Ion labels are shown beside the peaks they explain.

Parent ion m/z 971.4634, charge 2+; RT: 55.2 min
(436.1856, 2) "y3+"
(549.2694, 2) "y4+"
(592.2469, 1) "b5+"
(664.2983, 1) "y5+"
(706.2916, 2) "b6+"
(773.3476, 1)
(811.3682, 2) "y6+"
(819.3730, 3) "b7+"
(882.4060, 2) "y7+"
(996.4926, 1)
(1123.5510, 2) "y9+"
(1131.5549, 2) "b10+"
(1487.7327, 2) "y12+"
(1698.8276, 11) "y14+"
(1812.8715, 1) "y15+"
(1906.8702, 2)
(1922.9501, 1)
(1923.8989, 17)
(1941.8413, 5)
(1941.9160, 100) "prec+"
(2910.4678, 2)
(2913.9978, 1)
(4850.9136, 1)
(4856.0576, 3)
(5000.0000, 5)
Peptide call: ENPNHNLQLAFDIC(cam)EK - 99%
Modified residues: carbamidomethylation on C14 | Formula: C83H128N24O28S | Calculated monoisotopic mass: 1940.9051 Da | Matched intensity: 77% | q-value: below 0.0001 | Measured neutral mass: 1940.912 Da | Stretches of unproven order: P3-N4, Q8-L9, C14-K16

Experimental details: Taxon: Adineta vaga. Sample details: material: whole animal soluble protein extract. Protein cleavage by trypsin. What were the spectra measured on? timsTOF Pro.